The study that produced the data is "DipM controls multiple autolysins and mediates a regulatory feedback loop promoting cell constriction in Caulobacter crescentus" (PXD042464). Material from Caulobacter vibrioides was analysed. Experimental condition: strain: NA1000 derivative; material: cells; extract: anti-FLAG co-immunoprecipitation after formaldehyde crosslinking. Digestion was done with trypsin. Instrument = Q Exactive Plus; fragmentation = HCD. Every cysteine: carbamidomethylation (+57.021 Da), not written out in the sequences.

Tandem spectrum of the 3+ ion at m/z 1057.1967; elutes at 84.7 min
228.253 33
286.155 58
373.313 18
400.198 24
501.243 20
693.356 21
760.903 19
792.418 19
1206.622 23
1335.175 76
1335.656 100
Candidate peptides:
- VWNTPGFGAAETDYLDLLSDVLVSDKTSR, probability 0.60
- another sequence or form, probability 0.40
Labelled peaks:
| m/z | ion |
|---|---|
| 286.155 | b(2)+ |
| 400.198 | b(3)+ |
| 501.243 | b(4)+ |
| 693.356 | y(6)+ |
| 792.418 | y(7)+ |
| 1206.622 | y(11)+ |
| 1335.175 | y(25)++ |